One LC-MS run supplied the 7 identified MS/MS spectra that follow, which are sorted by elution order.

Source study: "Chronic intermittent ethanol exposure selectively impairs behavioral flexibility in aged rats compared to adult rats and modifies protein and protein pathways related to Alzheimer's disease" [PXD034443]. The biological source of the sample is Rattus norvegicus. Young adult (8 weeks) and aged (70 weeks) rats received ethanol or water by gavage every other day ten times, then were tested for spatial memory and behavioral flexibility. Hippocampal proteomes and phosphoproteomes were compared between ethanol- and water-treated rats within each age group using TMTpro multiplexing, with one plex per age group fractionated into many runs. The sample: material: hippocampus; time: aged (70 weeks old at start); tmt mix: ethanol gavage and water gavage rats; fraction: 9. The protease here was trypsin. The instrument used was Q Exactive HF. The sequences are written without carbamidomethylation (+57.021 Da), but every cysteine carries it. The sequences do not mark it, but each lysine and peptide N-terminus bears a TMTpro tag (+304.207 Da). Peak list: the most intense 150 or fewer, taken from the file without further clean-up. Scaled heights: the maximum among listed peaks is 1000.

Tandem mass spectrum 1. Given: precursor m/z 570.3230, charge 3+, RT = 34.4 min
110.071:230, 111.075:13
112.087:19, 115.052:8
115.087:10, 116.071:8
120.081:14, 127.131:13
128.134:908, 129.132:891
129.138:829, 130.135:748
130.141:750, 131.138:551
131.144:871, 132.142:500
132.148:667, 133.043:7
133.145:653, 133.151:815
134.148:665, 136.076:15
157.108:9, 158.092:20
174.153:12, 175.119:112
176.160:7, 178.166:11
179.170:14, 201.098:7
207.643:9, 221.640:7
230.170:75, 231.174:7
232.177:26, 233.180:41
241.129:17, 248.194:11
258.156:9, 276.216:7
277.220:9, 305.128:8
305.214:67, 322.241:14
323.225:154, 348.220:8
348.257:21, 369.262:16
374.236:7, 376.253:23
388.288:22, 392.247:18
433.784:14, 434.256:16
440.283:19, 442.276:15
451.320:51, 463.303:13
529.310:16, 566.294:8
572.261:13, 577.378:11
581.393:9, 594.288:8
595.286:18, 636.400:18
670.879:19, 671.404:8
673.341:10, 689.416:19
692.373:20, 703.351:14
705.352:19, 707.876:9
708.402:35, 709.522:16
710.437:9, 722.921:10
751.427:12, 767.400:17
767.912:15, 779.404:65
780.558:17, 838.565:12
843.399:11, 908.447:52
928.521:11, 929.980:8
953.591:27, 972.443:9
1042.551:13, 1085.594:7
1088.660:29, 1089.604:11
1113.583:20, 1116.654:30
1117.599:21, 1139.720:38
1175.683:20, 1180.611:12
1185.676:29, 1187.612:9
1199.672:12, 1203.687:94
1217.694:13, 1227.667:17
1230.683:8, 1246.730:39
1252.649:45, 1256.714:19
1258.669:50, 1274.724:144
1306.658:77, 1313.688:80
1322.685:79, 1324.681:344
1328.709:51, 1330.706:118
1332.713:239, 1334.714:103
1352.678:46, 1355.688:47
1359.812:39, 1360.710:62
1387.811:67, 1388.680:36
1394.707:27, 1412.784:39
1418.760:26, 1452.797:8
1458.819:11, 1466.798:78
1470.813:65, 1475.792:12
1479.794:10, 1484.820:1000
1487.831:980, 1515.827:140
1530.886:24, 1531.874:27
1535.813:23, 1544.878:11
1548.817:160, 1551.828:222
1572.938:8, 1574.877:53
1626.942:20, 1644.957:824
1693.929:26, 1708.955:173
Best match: KESYSALM(ox)R
Confidence: 90%
Identified fragments: 128.134 is reporter; 129.132 is reporter; 131.144 is reporter; 129.138 is reporter; 133.151 is reporter; 130.141 is reporter; 130.135 is reporter; 132.148 is reporter; 134.148 is reporter; 133.145 is reporter; 131.138 is reporter; 132.142 is reporter; 1708.955 is prec; 1274.724 is b6; 175.119 is y1; 1203.687 is b5; 305.214 is cleaved tag; 1387.811 is b7; 779.404 is y7-CH4SO; 908.447 is y8-CH4SO; 1359.812 is a7; 1246.730 is a6; 1116.654 is b4; 1088.660 is a4; 1185.676 is b5-H2O; 953.591 is b3; 692.373 is y6-CH4SO; 158.092 is y1-NH3; 112.087 is Imm-R-NH3; 1256.714 is b6-H2O; 529.310 is y5-CH4SO; 709.522 is a1; 369.262 is b1++; 136.076 is Imm-Y; 442.276 is y4-CH4SO; 433.784 is b2++; 127.131 is reporter; 838.565 is a2; 843.399 is y7; 157.108 is y1-H2O; 258.156 is y2-CH4SO; 972.443 is y8; 305.128 is y2-NH3

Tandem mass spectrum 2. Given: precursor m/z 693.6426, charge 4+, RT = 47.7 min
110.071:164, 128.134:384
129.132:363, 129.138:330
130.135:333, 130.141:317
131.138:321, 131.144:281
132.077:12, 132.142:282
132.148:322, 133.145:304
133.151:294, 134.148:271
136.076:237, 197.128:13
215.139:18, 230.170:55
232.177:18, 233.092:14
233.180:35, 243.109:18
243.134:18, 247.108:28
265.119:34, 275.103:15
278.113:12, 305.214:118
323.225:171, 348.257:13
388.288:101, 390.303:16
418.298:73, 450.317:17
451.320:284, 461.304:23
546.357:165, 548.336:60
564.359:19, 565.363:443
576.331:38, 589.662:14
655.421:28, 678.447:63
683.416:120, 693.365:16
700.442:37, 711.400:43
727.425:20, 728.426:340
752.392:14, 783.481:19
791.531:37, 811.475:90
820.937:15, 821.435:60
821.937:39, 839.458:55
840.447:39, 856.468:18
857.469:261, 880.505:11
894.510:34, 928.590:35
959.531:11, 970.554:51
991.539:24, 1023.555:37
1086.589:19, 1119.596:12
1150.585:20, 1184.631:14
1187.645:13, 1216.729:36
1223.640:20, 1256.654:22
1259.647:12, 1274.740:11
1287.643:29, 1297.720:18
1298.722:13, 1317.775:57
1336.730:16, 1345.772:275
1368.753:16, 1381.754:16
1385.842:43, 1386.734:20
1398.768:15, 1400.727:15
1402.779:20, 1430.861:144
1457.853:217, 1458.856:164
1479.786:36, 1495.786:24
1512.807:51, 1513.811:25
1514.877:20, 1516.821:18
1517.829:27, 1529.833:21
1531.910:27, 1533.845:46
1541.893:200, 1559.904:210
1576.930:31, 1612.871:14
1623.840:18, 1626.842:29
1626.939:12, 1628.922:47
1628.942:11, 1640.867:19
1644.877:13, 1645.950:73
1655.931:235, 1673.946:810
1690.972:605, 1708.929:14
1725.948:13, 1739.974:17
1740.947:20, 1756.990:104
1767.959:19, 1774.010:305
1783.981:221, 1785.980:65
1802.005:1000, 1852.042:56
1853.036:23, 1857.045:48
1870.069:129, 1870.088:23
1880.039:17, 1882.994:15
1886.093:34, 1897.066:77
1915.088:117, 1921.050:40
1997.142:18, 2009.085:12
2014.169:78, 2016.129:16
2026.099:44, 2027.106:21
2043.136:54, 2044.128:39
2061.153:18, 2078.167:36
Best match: NRFSLVPHNYGLVLYENK
Confidence: 90%
Identified fragments: 1802.005 is b13; 565.363 is y2; 128.134 is reporter; 129.132 is reporter; 130.135 is reporter; 129.138 is reporter; 132.148 is reporter; 131.138 is reporter; 130.141 is reporter; 1774.010 is a13; 133.145 is reporter; 133.151 is reporter; 451.320 is y1; 132.142 is reporter; 131.144 is reporter; 134.148 is reporter; 857.469 is y4; 136.076 is Imm-Y; 1783.981 is b13-H2O; 110.071 is Imm-H; 305.214 is cleaved tag; 1915.088 is b14; 1897.066 is b14-H2O; 548.336 is y2-NH3; 839.458 is y4-H2O; 970.554 is y5; 840.447 is y4-NH3; 2078.167 is b15; 1517.829 is y10 M+1; 1402.779 is y9; 1516.821 is y10

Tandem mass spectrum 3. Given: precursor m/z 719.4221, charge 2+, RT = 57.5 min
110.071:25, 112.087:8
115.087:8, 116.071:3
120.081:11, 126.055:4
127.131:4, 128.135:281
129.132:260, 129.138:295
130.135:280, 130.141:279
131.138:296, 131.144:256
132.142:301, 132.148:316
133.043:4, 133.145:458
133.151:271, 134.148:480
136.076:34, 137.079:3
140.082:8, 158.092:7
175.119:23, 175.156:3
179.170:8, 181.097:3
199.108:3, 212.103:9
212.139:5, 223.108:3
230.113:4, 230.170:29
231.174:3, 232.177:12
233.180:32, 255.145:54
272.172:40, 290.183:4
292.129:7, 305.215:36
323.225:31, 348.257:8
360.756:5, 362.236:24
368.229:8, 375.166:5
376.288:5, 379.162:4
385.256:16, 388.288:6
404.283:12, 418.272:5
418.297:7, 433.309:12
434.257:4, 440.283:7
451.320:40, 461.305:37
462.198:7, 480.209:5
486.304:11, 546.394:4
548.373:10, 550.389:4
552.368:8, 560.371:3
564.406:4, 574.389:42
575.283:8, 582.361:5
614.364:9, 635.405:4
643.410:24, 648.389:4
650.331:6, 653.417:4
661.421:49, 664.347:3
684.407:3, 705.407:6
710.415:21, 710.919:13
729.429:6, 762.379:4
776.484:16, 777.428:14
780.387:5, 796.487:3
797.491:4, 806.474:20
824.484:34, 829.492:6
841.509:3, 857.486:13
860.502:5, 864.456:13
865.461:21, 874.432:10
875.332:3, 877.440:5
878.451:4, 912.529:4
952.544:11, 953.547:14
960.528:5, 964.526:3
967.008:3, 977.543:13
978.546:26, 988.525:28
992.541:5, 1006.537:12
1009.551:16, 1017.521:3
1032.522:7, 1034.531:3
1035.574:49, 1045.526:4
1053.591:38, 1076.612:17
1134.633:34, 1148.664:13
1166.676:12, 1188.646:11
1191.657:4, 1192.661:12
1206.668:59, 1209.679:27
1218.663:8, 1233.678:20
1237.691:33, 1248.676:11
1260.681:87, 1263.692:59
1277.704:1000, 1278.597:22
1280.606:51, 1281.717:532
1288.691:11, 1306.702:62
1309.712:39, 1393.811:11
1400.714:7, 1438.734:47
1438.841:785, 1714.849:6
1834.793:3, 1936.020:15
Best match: GVISYQTLPR
Confidence: 99%
Identified fragments: 134.148 is reporter; 133.145 is reporter; 132.148 is reporter; 132.142 is reporter; 131.138 is reporter; 129.138 is reporter; 128.135 is reporter; 130.135 is reporter; 130.141 is reporter; 133.151 is reporter; 129.132 is reporter; 131.144 is reporter; 255.145 is y2-NH3; 1035.574 is b7-H2O; 661.421 is b4; 574.389 is b3; 272.172 is y2; 1053.591 is b7; 461.305 is b2; 305.215 is cleaved tag; 824.484 is b5; 136.076 is Imm-Y; 362.236 is b1; 643.410 is b4-H2O; 175.119 is y1; 710.415 is prec-H2O++; 806.474 is b5-H2O; 1076.612 is y9; 385.256 is y3; 777.428 is y6; 864.456 is y7; 977.543 is y8; 1148.664 is b8-H2O; 710.919 is prec-H2O++ M+1; 1166.676 is b8; 433.309 is a2; 952.544 is b6; 486.304 is y4; 614.364 is y5; 112.087 is Imm-R-NH3; 368.229 is y3-NH3; 158.092 is y1-NH3; 546.394 is a3; 127.131 is reporter; 796.487 is a5; 137.079 is Imm-Y M+1

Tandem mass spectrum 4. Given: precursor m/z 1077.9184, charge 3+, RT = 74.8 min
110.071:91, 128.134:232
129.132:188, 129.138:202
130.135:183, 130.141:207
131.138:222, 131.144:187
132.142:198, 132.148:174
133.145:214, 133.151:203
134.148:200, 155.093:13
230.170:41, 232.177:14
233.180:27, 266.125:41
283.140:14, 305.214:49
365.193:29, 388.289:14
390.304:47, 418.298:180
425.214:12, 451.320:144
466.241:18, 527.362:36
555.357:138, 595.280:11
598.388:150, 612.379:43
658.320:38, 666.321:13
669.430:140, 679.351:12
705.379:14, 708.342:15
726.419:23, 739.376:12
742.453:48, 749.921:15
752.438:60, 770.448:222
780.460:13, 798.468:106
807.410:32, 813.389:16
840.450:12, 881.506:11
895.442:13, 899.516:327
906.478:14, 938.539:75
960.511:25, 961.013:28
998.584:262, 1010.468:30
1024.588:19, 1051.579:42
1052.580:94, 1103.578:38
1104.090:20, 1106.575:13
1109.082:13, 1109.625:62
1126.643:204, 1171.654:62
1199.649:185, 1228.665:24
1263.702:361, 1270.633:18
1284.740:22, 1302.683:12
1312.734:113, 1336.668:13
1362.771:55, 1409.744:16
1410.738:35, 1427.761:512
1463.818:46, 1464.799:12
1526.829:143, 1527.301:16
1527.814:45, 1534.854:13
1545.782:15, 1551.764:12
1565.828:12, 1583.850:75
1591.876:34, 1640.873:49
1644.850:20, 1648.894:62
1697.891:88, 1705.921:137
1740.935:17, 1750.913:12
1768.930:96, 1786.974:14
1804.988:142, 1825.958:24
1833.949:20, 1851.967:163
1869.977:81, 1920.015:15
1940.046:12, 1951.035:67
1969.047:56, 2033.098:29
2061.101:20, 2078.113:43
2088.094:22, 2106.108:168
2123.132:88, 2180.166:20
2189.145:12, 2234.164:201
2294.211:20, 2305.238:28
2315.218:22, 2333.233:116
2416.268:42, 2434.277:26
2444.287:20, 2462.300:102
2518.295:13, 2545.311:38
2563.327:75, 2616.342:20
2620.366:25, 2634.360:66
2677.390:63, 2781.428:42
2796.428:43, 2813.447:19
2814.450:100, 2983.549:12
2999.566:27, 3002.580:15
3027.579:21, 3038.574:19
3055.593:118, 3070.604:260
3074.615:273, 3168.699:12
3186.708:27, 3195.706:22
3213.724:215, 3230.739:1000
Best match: LHGGTPANFLDVGGGATVHQVTEAFK
Confidence: 99%
Identified fragments: 1427.761 is b11; 1263.702 is y8; 899.516 is y5; 998.584 is y6; 128.134 is reporter; 131.138 is reporter; 770.448 is b5; 133.145 is reporter; 130.141 is reporter; 1126.643 is y7; 133.151 is reporter; 129.138 is reporter; 2234.164 is b20; 134.148 is reporter; 132.142 is reporter; 129.132 is reporter; 131.144 is reporter; 1199.649 is b9; 130.135 is reporter; 418.298 is b1; 132.148 is reporter; 2106.108 is b19; 1851.967 is b17-H2O; 598.388 is y2; 451.320 is y1; 1526.829 is b12; 1804.988 is y15; 669.430 is y3; 555.357 is b2; 1705.921 is y14; 2333.233 is b21; 1312.734 is b10; 798.468 is y4; 2462.300 is y21; 2814.450 is y25; 1768.930 is b16; 1052.580 is b8; 110.071 is Imm-H; 1697.891 is b15; 1869.977 is b17; 2563.327 is b23; 1583.850 is b13; 938.539 is b7; 1951.035 is b18-H2O; 2634.360 is b24; 2677.390 is y24; 1171.654 is a9; 1109.625 is y7-NH3; 1648.894 is y13; 752.438 is b5-H2O; 1969.047 is b18; 1362.771 is y9; 1640.873 is b14; 305.214 is cleaved tag; 742.453 is a5; 390.304 is a1; 1463.818 is y10; 2078.113 is a19; 612.379 is b3; 2796.428 is y25-H2O; 2781.428 is b25; 2416.268 is b22-H2O; 266.125 is int(HQ); 658.320 is int(PANFLD); 2545.311 is b23-H2O; 527.362 is a2; 1410.738 is b11-NH3; 1591.876 is y12; 365.193 is int(VHQ); 2033.098 is y17; 961.013 is y16++ M+1; 2305.238 is a21; 2434.277 is b22; 2620.366 is y23; 960.511 is y16++; 2088.094 is b19-H2O; 1284.740 is a10; 2315.218 is b21-H2O; 2294.211 is y19; 2180.166 is y18; 2616.342 is b24-H2O; 2444.287 is y21-H2O; 1024.588 is a8; 466.241 is int(TVHQ); 1740.935 is a16; 1409.744 is b11-H2O; 1920.015 is y16; 283.140 is int(PAN); 1786.974 is y15-H2O; 705.379 is b11-H2O++; 1109.082 is b20-NH3++; 1534.854 is y11; 780.460 is y4-H2O; 1565.828 is b13-H2O; 1750.913 is b16-H2O; 840.450 is b15-H2O++; 881.506 is y5-H2O

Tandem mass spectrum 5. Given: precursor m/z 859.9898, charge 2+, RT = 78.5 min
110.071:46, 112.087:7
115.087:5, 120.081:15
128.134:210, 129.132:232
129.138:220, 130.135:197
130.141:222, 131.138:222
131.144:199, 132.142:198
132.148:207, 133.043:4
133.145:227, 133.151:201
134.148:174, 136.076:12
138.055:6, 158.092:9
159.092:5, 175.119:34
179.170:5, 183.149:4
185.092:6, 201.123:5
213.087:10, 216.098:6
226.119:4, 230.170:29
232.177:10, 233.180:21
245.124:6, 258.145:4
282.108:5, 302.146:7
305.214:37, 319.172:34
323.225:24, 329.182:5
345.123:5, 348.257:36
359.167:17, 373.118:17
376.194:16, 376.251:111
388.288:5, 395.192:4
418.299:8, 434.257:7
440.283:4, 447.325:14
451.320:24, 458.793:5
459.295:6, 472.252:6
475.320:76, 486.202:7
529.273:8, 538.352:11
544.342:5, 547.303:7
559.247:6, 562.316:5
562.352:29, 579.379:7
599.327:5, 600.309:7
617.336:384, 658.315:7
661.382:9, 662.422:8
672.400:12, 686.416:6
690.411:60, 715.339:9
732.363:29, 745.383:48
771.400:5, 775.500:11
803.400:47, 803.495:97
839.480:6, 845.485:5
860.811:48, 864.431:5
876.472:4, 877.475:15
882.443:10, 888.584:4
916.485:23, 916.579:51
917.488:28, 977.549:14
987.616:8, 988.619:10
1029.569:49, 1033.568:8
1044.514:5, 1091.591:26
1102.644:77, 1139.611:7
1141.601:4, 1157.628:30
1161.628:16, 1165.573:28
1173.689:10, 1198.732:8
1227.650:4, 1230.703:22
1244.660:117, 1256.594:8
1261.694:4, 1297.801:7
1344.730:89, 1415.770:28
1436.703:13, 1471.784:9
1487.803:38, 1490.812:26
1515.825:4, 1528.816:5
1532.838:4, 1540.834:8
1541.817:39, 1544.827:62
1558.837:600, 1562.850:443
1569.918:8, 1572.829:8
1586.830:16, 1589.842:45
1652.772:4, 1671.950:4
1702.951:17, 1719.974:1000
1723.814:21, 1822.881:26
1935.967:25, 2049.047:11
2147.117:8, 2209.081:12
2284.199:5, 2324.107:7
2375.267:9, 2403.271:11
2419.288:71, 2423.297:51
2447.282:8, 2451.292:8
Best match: AVSQLIADAGIGGSR
Confidence: 99%
Identified fragments: 617.336 is y7; 129.132 is reporter; 133.145 is reporter; 130.141 is reporter; 131.138 is reporter; 129.138 is reporter; 128.134 is reporter; 132.148 is reporter; 133.151 is reporter; 131.144 is reporter; 132.142 is reporter; 130.135 is reporter; 134.148 is reporter; 1244.660 is y13; 376.251 is b1; 803.495 is b5; 1102.644 is b8; 475.320 is b2; 690.411 is b4; 916.579 is b6; 1029.569 is y11; 803.400 is y9; 305.214 is cleaved tag; 348.257 is a1; 319.172 is y3; 175.119 is y1; 1157.628 is y12; 732.363 is y8; 562.352 is b3; 916.485 is y10; 1230.703 is b10; 359.167 is y4-NH3; 376.194 is y4; 447.325 is a2; 672.400 is b4-H2O; 775.500 is a5; 988.619 is b7 M+1; 1173.689 is b9; 158.092 is y1-NH3; 715.339 is y8-NH3; 987.616 is b7; 529.273 is y6-NH3; 600.309 is y7-NH3; 112.087 is Imm-R-NH3; 1139.611 is y12-H2O; 302.146 is y3-NH3; 245.124 is y2-NH3; 472.252 is y5-NH3; 329.182 is int(SQL); 599.327 is y7-H2O; 544.342 is b3-H2O; 888.584 is a6

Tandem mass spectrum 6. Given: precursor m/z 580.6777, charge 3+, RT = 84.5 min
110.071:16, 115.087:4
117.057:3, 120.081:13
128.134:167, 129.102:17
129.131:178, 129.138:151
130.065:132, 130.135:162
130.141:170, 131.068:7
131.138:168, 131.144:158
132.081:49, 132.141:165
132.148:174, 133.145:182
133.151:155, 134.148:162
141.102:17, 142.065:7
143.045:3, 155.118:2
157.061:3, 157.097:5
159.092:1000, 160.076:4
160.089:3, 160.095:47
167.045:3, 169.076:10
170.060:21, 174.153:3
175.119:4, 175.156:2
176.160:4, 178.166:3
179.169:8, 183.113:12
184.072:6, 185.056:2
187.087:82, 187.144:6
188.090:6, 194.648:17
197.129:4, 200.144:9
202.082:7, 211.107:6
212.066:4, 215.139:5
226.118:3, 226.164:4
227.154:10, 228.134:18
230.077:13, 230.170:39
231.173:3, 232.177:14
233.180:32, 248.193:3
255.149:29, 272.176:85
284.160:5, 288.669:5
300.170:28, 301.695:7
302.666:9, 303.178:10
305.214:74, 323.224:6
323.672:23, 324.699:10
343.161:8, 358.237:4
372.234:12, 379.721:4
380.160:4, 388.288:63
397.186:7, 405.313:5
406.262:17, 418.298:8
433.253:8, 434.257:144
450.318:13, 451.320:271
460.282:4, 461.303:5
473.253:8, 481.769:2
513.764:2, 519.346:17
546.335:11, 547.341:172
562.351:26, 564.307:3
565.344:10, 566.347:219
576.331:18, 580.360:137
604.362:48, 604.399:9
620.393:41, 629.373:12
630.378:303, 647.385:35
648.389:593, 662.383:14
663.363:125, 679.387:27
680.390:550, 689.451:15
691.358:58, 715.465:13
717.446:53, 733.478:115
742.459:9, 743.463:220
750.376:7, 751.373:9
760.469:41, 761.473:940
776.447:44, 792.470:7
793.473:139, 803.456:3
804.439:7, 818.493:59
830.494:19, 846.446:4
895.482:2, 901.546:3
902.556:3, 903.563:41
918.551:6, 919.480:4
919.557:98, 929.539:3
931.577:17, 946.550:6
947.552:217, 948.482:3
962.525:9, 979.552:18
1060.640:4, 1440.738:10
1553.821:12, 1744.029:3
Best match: ELTLWINDK
Confidence: 99%
Identified fragments: 159.092 is Imm-W; 761.473 is b4; 648.389 is b3; 680.390 is y3; 630.378 is b3-H2O; 451.320 is y1; 743.463 is b4-H2O; 566.347 is y2; 947.552 is b5; 133.145 is reporter; 129.131 is reporter; 132.148 is reporter; 547.341 is b2; 130.141 is reporter; 131.138 is reporter; 128.134 is reporter; 132.141 is reporter; 130.135 is reporter; 134.148 is reporter; 131.144 is reporter; 133.151 is reporter; 129.138 is reporter; 434.257 is b1; 793.473 is y4; 663.363 is y3-NH3; 733.478 is a4; 919.557 is a5; 272.176 is int(LW-CO); 305.214 is cleaved tag; 160.095 is Imm-W M+1; 776.447 is y4-NH3; 620.393 is a3; 300.170 is int(LW); 228.134 is int(IN); 979.552 is y5; 406.262 is a1; 519.346 is a2; 662.383 is y3-H2O; 230.077 is int(ND); 962.525 is y5-NH3; 343.161 is int(IND); 202.082 is int(ND-CO); 187.144 is int(LT-CO); 215.139 is int(LT); 1060.640 is b6; 197.129 is int(LT-H2O); 226.164 is y1++; 929.539 is b5-H2O; 481.769 is y5-NH3++

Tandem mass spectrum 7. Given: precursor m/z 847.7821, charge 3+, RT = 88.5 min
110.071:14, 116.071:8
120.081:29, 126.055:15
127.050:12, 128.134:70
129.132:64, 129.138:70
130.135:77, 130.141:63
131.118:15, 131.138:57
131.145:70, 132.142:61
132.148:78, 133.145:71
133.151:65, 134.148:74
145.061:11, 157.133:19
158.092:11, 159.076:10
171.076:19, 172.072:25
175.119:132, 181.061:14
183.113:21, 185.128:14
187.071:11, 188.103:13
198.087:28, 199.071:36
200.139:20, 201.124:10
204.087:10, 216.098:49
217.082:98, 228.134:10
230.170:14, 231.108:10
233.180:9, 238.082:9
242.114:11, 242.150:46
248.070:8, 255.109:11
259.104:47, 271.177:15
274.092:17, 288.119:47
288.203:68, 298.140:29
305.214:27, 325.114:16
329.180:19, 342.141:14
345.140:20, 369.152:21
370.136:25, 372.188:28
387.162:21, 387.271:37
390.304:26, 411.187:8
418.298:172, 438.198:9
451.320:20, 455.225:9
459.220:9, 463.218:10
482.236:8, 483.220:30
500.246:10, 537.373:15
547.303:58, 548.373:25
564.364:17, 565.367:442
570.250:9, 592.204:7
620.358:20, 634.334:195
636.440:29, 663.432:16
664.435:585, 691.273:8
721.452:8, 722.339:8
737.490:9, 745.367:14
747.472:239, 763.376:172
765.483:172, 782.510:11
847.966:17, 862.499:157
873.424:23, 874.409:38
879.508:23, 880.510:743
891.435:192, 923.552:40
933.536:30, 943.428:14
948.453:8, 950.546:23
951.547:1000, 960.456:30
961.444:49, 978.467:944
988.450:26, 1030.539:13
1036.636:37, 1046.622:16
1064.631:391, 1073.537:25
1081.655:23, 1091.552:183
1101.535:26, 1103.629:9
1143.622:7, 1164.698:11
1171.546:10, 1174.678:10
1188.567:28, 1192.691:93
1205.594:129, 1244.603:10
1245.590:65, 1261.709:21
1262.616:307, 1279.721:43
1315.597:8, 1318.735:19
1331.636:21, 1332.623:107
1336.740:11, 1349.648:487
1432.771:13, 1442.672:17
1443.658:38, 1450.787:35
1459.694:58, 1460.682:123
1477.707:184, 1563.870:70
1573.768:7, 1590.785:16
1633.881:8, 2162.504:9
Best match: LFVTDALQSGNISQESCVLR
Confidence: 99%
Identified fragments: 951.547 is b6; 978.467 is y8; 880.510 is b5; 664.435 is b3; 1349.648 is y12; 565.367 is b2; 1064.631 is b7; 1262.616 is y11; 747.472 is b4-H2O; 634.334 is y5; 891.435 is y7; 1477.707 is y13; 1091.552 is y9; 765.483 is b4; 418.298 is b1; 763.376 is y6; 862.499 is b5-H2O; 175.119 is y1; 1205.594 is y10; 1460.682 is y13-NH3; 1332.623 is y12-NH3; 217.082 is int(TD); 1192.691 is b8; 132.148 is reporter; 130.135 is reporter; 134.148 is reporter; 133.145 is reporter; 128.134 is reporter; 131.145 is reporter; 129.138 is reporter; 1563.870 is b12; 288.203 is y2; 133.151 is reporter; 1245.590 is y11-NH3; 129.132 is reporter; 130.141 is reporter; 132.142 is reporter; 1459.694 is y13-H2O; 547.303 is y4; 131.138 is reporter; 961.444 is y8-NH3; 216.098 is int(QS); 259.104 is int(SGN); 288.119 is int(TDA); 242.150 is int(LQ); 1279.721 is b9; 923.552 is a6; 874.409 is y7-NH3; 1036.636 is a7; 387.271 is y3; 199.071 is int(TD-H2O); 1450.787 is b11; 960.456 is y8-H2O; 933.536 is b6-H2O; 120.081 is Imm-F; 636.440 is a3; 198.087 is int(QS-H2O); 372.188 is int(SGNI); 1188.567 is y10-NH3; 305.214 is cleaved tag; 390.304 is a1; 1073.537 is y9-H2O; 172.072 is int(GN); 873.424 is y7-H2O; 183.113 is int(VT-H2O); 387.162 is int(QSGN); 1261.709 is b9-H2O; 1331.636 is y12-H2O; 345.140 is int(SQE); 200.139 is int(NI-CO); 157.133 is int(AL-CO); 329.180 is int(LQS); 1318.735 is b10-H2O; 1590.785 is y14; 1046.622 is b7-H2O; 271.177 is y2-NH3; 537.373 is a2; 745.367 is y6-H2O; 185.128 is int(AL); 1432.771 is b11-H2O; 188.103 is int(QS-CO); 127.050 is int(SG-H2O); 158.092 is y1-NH3; 187.071 is int(DA); 1336.740 is b10; 145.061 is int(SG); 1164.698 is a8; 1244.603 is y11-H2O; 159.076 is int(DA-CO); 463.218 is int(FVTD); 201.124 is int(VT); 228.134 is int(NI); 1174.678 is b8-H2O; 737.490 is a4; 248.070 is int(SC); 1633.881 is b13-NH3; 1573.768 is y14-NH3